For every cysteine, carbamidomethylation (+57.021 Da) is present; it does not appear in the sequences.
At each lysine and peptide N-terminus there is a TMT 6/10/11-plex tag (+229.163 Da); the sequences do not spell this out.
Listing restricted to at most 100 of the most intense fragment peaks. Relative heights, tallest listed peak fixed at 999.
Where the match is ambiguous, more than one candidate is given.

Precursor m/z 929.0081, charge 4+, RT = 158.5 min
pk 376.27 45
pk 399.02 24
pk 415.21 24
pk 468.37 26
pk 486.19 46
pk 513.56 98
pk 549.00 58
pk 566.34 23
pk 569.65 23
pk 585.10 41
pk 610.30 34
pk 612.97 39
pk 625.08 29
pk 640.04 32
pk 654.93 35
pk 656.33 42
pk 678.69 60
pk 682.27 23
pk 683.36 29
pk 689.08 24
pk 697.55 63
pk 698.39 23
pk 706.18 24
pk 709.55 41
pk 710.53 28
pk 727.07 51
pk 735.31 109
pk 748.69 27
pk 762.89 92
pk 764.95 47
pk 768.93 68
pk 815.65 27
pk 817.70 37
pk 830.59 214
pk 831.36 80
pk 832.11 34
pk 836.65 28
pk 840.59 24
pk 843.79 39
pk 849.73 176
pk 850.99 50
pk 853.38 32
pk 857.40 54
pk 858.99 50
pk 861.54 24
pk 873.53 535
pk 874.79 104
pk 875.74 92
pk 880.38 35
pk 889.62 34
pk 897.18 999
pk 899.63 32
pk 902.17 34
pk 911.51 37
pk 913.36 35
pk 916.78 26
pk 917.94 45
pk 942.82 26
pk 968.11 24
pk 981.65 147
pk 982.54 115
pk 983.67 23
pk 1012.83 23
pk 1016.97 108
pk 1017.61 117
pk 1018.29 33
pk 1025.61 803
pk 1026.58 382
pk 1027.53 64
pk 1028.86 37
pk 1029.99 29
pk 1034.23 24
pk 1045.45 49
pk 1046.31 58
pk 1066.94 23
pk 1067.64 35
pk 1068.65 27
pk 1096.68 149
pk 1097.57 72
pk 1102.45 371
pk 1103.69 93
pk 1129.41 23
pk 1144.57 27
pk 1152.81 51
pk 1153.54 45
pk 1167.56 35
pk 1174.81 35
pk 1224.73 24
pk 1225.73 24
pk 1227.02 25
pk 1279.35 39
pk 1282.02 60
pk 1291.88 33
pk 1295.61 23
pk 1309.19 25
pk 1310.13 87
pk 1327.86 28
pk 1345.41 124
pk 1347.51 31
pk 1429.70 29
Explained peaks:
* 857.40 = y9
* 1025.61 = y11 +PA
* 513.56 = y11^2+
* 1167.56 = y13 +AA
* 1224.73 = y14 +G
* 880.38 = b6
* 981.65 = b14^2+
* 1016.97 = b15^2+ +A
* 1102.45 = b17^2+ +GL
* 1096.68 = y12 or y24^2+
* 1026.58 = y11 isotope
Best candidate: MLYGDANKVALDIVAGLTQGGAAPAPAAAAATER (high)
Chemical formula: C157[13C]8H272N42[15N]2O50S
Calculated mass: 3712.0024 Da
Explained intensity: 28%
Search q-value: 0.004
Protein: NAD(P) transhydrogenase, mitochondrial (PAPYR_8461, B0F474)
Protein positions: 481-514
Taxon: Paratrimastix pyriformis
Neutral mass: 3712.003 Da
Order taken from the database: M1-A6, N7-V14, G16-L17, T18-G20, P24-A25, P26-R34

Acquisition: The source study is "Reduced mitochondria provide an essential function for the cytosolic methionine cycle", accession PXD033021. Sample source (organism): Paratrimastix pyriformis. Sample details: material: cells; tmt channels: differential centrifugation subcellular fractions (LOPIT). The digest was prepared with trypsin. The mass spectrometer used was Orbitrap Fusion, with CID as the fragmentation method. The fragment scans are low resolution (about ±0.5 m/z).